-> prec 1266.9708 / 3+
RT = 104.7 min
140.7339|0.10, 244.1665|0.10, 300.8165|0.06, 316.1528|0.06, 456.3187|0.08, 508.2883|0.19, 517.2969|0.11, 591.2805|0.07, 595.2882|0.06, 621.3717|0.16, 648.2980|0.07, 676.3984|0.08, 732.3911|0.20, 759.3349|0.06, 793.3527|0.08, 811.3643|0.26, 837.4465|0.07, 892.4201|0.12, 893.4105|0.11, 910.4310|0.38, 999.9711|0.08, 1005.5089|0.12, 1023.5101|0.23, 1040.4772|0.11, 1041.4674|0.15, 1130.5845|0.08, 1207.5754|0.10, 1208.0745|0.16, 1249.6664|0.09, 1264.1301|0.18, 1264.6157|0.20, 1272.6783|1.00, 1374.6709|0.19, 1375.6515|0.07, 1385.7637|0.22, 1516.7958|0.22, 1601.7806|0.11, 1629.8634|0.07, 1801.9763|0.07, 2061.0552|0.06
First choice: VISHAISEH[+57.0215]VEDAGVHSGDATLMLPTQTISQGAIEK
Chance of being right: 0.35
Measured neutral mass: 3797.891 Da
Peak identities:
140.7339|0.10 none, 244.1665|0.10 none, 300.8165|0.06 none, 316.1528|0.06 none, 456.3187|0.08 none, 508.2883|0.19 b5, 517.2969|0.11 y5, 591.2805|0.07 none, 595.2882|0.06 none, 621.3717|0.16 b6, 648.2980|0.07 none, 676.3984|0.08 none, 732.3911|0.20 y7, 759.3349|0.06 none, 793.3527|0.08 none, 811.3643|0.26 none, 837.4465|0.07 b8, 892.4201|0.12 none, 893.4105|0.11 none, 910.4310|0.38 none, 999.9711|0.08 none, 1005.5089|0.12 none, 1023.5101|0.23 none, 1040.4772|0.11 none, 1041.4674|0.15 none, 1130.5845|0.08 b10, 1207.5754|0.10 b23++, 1208.0745|0.16 b23++ M+1, 1249.6664|0.09 none, 1264.1301|0.18 b24++, 1264.6157|0.20 none, 1272.6783|1.00 y12, 1374.6709|0.19 b12, 1375.6515|0.07 none, 1385.7637|0.22 y13, 1516.7958|0.22 y14, 1601.7806|0.11 b15, 1629.8634|0.07 none, 1801.9763|0.07 y17, 2061.0552|0.06 y20

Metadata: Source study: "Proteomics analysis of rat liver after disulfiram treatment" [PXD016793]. Biological source: Rattus norvegicus. Experimental condition: strain: Sprague-Dawley; material: liver; treatment: none (standard diet alone); dose: 0 mg/kg body weight; medium: standard diet; time: 12 weeks. Digested with trypsin. Recorded with HCD fragmentation (instrument: Q Exactive).